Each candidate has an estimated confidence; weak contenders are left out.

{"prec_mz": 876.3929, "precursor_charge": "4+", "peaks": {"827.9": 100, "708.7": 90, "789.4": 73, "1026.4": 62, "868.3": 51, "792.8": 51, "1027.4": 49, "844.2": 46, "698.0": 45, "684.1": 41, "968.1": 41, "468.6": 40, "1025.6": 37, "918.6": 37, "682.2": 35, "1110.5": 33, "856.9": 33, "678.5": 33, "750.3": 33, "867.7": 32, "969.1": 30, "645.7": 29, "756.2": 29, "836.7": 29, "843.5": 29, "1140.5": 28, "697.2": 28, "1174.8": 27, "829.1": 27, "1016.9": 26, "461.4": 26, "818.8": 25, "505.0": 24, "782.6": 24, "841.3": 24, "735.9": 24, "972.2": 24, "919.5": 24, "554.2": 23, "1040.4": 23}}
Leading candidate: no confident match
Measured neutral mass: 3501.542 Da

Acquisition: This one is from Homo sapiens. Recorded for this sample: material: liver biopsy; clinical group: chronic hepatitis C virus infection; treatment: before and after direct-acting antiviral therapy mixed in TMT plex. What were the spectra measured on? Orbitrap Fusion. Low-resolution MS/MS; allow 0.5 m/z on fragment masses.